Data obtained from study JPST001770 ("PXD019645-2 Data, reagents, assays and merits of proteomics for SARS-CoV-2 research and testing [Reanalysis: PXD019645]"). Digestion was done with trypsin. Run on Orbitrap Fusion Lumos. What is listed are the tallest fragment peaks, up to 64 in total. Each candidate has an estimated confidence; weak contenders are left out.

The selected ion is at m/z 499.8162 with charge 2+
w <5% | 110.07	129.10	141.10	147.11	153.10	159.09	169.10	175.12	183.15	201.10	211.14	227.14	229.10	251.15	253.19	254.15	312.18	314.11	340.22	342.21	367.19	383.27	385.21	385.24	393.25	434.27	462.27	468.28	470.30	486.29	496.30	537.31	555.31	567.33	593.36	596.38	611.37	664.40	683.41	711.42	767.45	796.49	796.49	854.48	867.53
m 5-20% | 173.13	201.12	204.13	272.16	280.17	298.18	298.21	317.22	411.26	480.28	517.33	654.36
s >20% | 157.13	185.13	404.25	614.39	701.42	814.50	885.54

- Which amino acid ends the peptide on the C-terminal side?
  It is lysine (K).

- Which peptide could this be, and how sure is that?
  LALSPLSLGK
P(correct): 0.99

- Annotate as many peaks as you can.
  129.10 y1-H2O | 147.11 y1 | 157.13 a2 | 173.13 int(LS-CO) | 183.15 int(PL-CO) | 185.13 b2 | 201.12 int(LS) | 204.13 y2 | 211.14 int(PL) | 254.15 int(ALS-H2O) | 272.16 int(ALS) | 280.17 int(LSP-H2O) | 298.18 int(LSP) | 298.21 b3 | 317.22 y3 | 342.21 y7-H2O^2 | 385.21 int(SPLS) | 385.24 b4 | 404.25 y4 | 411.26 int(LSPL) | 434.27 y9-H2O^2 | 468.28 int(PLSLG) | 517.33 y5 | 596.38 y6-H2O | 614.39 y6 | 664.40 b7-H2O | 683.41 y7-H2O | 701.42 y7 | 796.49 y8-H2O | 814.50 y8 | 867.53 y9-H2O | 885.54 y9